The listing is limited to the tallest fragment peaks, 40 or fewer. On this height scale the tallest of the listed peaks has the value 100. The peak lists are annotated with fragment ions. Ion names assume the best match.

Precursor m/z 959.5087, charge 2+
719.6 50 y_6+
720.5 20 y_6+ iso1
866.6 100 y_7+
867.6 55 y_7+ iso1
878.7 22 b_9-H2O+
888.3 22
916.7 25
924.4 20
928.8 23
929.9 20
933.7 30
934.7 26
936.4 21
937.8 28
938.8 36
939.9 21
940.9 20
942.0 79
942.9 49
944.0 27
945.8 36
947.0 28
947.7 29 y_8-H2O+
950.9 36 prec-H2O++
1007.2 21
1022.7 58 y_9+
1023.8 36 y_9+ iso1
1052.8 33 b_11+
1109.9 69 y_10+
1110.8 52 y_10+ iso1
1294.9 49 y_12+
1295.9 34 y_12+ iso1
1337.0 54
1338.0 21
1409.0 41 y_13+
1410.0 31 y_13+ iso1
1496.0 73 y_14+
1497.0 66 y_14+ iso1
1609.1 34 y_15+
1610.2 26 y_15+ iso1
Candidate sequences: {"PLVISNGQSGVFSDQTLR": "90%"}
Modifications: none | Precursor error: +3.8 ppm | Explained intensity: 60% | Backbone bonds with an ion: 8 of 17 | Organism: Selaginella moellendorffii | Residues the ladder does not order: P1-V3, G7-Q8, G10-V11, S13-R18

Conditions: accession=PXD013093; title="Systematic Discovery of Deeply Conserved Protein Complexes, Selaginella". The sample analysed here came from Selaginella moellendorffii. Recorded for this sample: run type: fraction series; material: green tissue; extract: native protein extract, size exclusion chromatography; fraction: SEC fraction 23. Cleaved with trypsin. Mass spectrometer used: Orbitrap Fusion Lumos. MS2 resolution: low (0.5 m/z tolerance).